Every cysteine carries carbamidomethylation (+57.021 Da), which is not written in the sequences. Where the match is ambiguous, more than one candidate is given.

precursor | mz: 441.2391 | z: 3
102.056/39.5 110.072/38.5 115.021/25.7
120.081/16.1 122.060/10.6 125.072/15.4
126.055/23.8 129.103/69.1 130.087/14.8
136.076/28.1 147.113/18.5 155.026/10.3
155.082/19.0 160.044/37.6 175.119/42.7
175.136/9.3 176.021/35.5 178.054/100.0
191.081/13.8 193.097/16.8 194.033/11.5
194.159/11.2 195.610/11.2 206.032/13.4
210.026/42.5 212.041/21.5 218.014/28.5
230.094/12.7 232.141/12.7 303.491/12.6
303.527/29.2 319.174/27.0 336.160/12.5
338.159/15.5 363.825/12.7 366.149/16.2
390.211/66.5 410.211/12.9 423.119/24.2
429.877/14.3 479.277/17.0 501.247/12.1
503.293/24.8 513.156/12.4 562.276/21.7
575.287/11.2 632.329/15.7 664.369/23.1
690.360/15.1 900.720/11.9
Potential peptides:
  GGNHPVKELASGR: 99%
Formula: C55H92N20O18; Theoretical neutral mass: 1320.6898 Da; Share of listed intensity explained: 31%; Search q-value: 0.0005; Source protein: Carbamoyl phosphate synthase small chain (carA, A0ABT6TI76); Position in protein: 269-281; Measured neutral mass: 1320.695 Da
Ion assignments: [(390.211, "y4"), (175.119, "y1"), (102.056, "immonium E"), (110.072, "immonium H"), (319.174, "y3"), (503.293, "y5"), (562.276, "b6"), (366.149, "b4"), (632.329, "y6"), (338.159, "a4"), (690.360, "b7"), (410.211, "b8^2+"), (232.141, "y2"), (195.610, "y4^2+")]

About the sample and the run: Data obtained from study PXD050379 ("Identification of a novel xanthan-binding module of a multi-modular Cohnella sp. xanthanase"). The sample comes from Cohnella sp. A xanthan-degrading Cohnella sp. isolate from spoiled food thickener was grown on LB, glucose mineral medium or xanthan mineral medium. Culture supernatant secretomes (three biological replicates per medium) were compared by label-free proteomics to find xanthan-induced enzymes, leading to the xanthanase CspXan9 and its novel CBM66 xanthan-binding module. The sample: strain: 56 VKM B-36720; genome: JAZDQE000000000; material: culture supernatant (secretome); extract: in-gel tryptic digest. Cleavage enzyme: trypsin. The spectra come from Q Exactive HF, and fragmentation was by HCD.